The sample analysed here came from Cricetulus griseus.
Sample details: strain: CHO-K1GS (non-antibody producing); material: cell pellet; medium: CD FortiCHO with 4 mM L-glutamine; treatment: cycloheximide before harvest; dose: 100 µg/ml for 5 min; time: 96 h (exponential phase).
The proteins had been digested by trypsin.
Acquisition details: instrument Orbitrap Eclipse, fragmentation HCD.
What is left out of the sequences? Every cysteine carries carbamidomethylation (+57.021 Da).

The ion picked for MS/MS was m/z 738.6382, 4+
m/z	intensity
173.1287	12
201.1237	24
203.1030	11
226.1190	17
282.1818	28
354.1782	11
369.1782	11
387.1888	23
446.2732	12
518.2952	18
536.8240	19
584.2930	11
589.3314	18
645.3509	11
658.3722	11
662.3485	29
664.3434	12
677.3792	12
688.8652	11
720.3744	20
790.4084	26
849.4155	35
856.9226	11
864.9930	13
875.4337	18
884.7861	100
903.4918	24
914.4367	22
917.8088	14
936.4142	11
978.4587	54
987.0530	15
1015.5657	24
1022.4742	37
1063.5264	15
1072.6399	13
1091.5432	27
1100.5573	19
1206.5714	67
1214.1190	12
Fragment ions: 173.1287 is a2; 201.1237 is b2; 282.1818 is b3-H2O; 354.1782 is internal PQQ; 446.2732 is y4; 662.3485 is y6; 790.4084 is y7; 884.7861 is y23³⁺; 903.4918 is y8; 917.8088 is y24³⁺; 1091.5432 is y19-H2O²⁺; 1100.5573 is y19²⁺; 1214.1190 is y21²⁺
Proposed peptides:
- ISVPQQVAQDQDKVHEFVLQSELGTR | strong
Precursor error: +3.0 ppm
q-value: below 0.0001
Probable co-eluting peptide: SAIDLEEMASGLNK, 2+, precursor 739.37. Ions: 387.1888 is b4; 518.2952 is y5; 589.3314 is y6; 720.3744 is y7; 849.4155 is y8; 978.4587 is y9; 1206.5714 is y11